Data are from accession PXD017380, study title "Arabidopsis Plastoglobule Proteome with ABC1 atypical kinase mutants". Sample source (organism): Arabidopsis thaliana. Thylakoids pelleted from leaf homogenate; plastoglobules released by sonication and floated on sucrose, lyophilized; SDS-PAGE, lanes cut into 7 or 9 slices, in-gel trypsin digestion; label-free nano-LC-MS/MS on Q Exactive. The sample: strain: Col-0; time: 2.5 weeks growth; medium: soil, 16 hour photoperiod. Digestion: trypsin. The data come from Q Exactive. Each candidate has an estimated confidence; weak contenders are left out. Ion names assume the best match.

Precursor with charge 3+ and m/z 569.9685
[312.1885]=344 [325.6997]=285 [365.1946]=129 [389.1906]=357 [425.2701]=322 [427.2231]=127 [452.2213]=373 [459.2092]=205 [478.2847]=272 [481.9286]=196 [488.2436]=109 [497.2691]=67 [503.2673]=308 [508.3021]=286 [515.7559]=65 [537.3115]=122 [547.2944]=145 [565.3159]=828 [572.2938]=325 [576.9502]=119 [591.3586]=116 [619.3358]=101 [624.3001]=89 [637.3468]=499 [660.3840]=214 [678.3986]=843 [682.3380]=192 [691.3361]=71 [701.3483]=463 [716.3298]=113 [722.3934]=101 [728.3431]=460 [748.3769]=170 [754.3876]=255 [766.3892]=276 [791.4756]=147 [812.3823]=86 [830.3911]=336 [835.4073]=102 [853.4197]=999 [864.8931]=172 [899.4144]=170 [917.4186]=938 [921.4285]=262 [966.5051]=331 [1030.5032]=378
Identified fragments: y_7-CH4SO (853.4197), y_7 (917.4186), b_6 (678.3986), b_5 (565.3159), y_5-CH4SO (637.3468), y_5 (701.3483), y_8 (1030.5032), b_4 (452.2213), y_6 (830.3911), y_8-CH4SO (966.5051), y_4 (572.2938), y_3 (425.2701), y_12³⁺ (503.2673), y_4-CH4SO (508.3021), y_6-CH4SO (766.3892), y_12²⁺ (754.3876), b_6-H2O (660.3840), y_7²⁺ (459.2092), y_7-H2O (899.4144), b_7 (791.4756), b_5-H2O (547.2944), int. LHN (365.1946), y_12-CH4SO²⁺ (722.3934), y_6-H2O (812.3823), y_8²⁺ (515.7559)
Best match: SLHNLLLSEEM[Oxidation]IHR - 0.99
Precursor mass error: +3.7 ppm; Share of listed intensity explained: 70%